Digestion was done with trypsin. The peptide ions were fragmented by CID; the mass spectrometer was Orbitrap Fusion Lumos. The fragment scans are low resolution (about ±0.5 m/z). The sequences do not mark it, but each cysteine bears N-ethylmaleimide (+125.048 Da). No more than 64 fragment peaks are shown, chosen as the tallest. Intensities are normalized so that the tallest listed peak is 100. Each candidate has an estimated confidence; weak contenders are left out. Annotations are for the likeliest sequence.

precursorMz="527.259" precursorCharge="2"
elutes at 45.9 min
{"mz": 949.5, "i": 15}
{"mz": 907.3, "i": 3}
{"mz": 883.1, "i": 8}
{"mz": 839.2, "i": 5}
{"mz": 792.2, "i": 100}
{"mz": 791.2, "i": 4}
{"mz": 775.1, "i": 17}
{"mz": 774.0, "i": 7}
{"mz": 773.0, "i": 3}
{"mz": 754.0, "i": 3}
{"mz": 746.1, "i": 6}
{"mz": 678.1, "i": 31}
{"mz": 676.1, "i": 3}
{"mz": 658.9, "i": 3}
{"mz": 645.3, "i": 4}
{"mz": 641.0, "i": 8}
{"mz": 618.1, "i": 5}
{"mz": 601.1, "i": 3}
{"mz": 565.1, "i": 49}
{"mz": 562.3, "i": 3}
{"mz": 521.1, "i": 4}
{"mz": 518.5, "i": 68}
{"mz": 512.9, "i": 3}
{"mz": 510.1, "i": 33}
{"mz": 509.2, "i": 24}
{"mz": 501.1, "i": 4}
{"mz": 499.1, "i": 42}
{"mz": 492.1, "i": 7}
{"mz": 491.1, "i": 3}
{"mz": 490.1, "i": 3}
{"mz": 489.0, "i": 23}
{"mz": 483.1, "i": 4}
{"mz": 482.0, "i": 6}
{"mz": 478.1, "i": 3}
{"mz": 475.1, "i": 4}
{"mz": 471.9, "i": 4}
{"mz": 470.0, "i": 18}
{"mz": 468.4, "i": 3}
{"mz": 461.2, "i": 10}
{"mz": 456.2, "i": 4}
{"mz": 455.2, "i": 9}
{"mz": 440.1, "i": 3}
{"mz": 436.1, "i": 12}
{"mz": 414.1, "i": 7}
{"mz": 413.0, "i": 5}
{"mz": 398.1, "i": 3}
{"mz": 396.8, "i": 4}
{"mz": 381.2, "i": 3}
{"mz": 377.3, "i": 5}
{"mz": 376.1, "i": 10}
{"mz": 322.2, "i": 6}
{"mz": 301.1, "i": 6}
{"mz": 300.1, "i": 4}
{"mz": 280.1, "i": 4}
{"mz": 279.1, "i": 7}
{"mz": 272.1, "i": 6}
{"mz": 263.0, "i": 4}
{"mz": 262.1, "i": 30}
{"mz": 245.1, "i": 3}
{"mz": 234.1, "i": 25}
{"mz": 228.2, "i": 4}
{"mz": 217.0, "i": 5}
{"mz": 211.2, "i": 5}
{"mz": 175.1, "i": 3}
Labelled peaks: 792.2 y6, 518.5 parent-H2O²⁺, 565.1 y4, 678.1 y5, 262.1 b2, 234.1 a2, 489.0 b4, 470.0 y7²⁺, 775.1 y6-NH3, 436.1 y3, 461.2 y7-H2O²⁺ or a4, 376.1 b3, 322.2 y2, 618.1 b5, 175.1 y1, 490.1 b4 13C, 601.1 b5-NH3
Candidate: NFNIENFR, probability 0.99
Calculated mass: 1052.5039 Da
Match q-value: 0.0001
Measured neutral mass: 1052.503 Da